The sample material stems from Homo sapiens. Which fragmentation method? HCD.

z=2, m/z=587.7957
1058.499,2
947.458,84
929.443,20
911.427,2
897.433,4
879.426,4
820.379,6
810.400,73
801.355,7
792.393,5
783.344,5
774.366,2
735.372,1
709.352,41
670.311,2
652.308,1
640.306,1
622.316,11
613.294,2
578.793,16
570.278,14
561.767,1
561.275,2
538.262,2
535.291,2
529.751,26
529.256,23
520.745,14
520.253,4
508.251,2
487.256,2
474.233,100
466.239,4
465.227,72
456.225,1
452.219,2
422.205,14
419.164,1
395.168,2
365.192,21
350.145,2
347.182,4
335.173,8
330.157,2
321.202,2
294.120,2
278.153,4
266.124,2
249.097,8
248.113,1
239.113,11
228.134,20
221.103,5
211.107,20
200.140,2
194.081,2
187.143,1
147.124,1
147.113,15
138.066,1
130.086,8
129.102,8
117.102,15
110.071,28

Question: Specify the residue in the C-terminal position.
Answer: K, that is, lysine.

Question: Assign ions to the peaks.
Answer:
147.113 → y1
278.153 → y2
335.173 → y3
422.205 → y4
535.291 → y5
622.316 → y6
709.352 → y7
810.400 → y8
947.458 → y9
474.233 → y9++
538.262 → y10++
228.134 → b2
365.192 → b3
466.239 → b4
640.306 → b6
897.433 → b9
129.102 → y1-H2O
130.086 → y1-NH3
792.393 → y8-H2O
929.443 → y9-H2O
465.227 → y9-H2O++
1058.499 → y10-NH3
529.256 → y10-H2O++
529.751 → y10-NH3++
211.107 → b2-NH3
347.182 → b3-H2O
735.372 → b7-H2O
879.426 → b9-H2O
200.140 → a2
578.793 → precursor-H2O++
221.103 → internal HT-H2O
239.113 → internal HT
266.124 → internal QH
110.071 → immonium H

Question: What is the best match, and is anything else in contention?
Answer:
#1 VQHTSSISGMK 99%

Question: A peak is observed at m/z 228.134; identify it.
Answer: The ion observed at m/z 228.134 is b2. It represents the first 2 residues (VQ), charge 1+.

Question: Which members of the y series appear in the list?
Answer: y1, y2, y3, y4, y5, y6, y7, y8, y9 and y10.